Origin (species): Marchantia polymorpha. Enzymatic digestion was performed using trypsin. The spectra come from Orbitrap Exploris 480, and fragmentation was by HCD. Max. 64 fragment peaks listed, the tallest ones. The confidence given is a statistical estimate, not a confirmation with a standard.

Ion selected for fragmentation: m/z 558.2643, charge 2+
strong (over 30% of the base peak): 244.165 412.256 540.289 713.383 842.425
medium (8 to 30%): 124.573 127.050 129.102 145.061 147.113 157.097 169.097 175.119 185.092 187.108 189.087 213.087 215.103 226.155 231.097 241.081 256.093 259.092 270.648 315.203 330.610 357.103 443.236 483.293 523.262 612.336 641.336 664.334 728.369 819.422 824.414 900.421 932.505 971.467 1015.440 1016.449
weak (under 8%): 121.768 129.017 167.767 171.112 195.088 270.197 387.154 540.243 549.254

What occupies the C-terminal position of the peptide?
Lysine, i.e. K.

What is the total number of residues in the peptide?
Peptide length = 11 residues.

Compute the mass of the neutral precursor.
1114.514 Da = 2 × (m/z − 1.00728).

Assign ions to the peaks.
b2-H2O at 127.050 | y1-H2O at 129.102 | b2 at 145.061 | y1 at 147.113 | y2-H2O at 226.155 | y2 at 244.165 | b3-H2O at 256.093 | y3 at 315.203 | y4 at 412.256 | y5 at 483.293 | precursor-H2O 2+ at 549.254 | y6 at 612.336 | y7 at 713.383 | y8-H2O at 824.414 | y8 at 842.425 | y9 at 971.467

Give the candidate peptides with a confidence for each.
1. GSEETEAPAPK [0.99]

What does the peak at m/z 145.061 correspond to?
m/z 145.061 is identified as b2, representing the first 2 residues (GS), charge 1+.

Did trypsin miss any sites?
Zero.

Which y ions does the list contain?
y1, y2, y3, y4, y5, y6, y7, y8 and y9.